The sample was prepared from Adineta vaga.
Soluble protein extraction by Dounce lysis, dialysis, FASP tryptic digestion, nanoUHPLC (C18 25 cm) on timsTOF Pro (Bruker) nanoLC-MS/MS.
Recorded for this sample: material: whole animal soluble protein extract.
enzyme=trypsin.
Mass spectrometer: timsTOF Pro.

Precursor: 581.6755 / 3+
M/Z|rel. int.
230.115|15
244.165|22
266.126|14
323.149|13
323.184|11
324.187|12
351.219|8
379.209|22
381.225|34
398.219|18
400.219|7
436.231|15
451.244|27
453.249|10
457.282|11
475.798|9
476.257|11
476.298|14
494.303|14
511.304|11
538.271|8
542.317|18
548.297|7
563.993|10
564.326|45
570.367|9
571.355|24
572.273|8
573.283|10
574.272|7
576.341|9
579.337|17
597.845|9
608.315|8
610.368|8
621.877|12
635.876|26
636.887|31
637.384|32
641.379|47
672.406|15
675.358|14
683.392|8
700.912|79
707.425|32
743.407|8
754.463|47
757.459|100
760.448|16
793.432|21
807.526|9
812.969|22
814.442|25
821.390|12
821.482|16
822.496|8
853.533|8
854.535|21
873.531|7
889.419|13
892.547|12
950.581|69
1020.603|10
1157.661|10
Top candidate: TQIGAHGKPVIFLHPK
ID confidence: almost certain
Modified residues: none
Chemical formula: C82H131N23O19
Calculated mass: 1741.9992 Da
Precursor mass error: +3.2 ppm
Matched intensity: 62%
Bonds covered: 13 of 15
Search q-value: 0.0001
Neutral mass: 1742.005 Da
Residues whose order the peaks leave open: G7-K8, P15-K16
Assigned peaks: 244.165 y2, 381.225 y3, 494.303 y4, 641.379 y5, 754.463 y6, 853.533 y7, 950.581 y8, 475.798 y8 2+, 636.887 y11 2+, 672.406 y12 2+, 700.912 y13 2+, 757.459 y14 2+, 821.482 y15 2+, 230.115 b2, 400.219 b4, 608.315 b6, 793.432 b8, 476.298 y4-H2O, 812.969 y15-NH3 2+, 453.249 b5-H2O, 266.126 int. GAH, 323.149 int. GAHG, 323.184 int. HGK, 379.209 int. IGAH, 398.219 int. FLH, 457.282 int. PVIF, 511.304 int. IFLH, 570.367 int. PVIFL, 707.425 int. PVIFLH, 637.384 y11 2+ M+1